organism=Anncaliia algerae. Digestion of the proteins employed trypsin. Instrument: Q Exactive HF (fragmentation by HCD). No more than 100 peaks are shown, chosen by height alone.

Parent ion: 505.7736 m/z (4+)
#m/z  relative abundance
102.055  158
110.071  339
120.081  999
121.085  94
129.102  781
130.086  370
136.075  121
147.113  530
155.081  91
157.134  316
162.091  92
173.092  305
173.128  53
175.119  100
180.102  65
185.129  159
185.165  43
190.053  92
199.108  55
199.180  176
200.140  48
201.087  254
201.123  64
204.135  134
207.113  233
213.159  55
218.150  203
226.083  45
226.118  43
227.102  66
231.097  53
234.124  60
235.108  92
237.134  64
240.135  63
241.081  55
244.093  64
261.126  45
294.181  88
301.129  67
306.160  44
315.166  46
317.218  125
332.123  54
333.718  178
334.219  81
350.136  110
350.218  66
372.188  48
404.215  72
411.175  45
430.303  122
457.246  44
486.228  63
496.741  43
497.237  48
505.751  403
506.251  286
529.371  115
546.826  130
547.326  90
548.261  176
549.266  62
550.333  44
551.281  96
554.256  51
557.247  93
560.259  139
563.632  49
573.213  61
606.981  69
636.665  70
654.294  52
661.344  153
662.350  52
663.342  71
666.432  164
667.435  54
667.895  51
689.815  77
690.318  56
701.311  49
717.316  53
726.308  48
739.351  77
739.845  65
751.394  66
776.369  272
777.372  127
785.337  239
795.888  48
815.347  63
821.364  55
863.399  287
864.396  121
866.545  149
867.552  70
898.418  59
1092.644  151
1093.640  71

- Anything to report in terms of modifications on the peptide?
  No, none.

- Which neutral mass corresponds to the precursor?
  2019.065 Da, the result of (m/z minus 1.00728) times 4.

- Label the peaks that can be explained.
  147.113	y1+
218.150	y2+
317.218	y3+
430.303	y4+
529.371	y5+
666.432	y6+
333.718	y6++
866.545	y8+
1092.644	y10+
546.826	y10++
667.895	y12++
185.129	b2+
795.888	b14++
129.102	y1-H2O+
130.086	y1-NH3+
200.140	y2-H2O+
201.123	y2-NH3+
157.134	a2+
350.218	int(IHV)
372.188	int(NEK)
486.228	int(NEKN)
663.342	int(PESIHV)
102.055	imm. E
110.071	imm. H
334.219	y6++ 13C
547.326	y10++ 13C
667.435	y6+ 13C
867.552	y8+ 13C
1093.640	y10+ 13C

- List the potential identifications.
  IAEENEKNPESIHVIVAK
Confidence: very strong

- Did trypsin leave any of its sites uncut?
  Number missed: 1, directly after K7.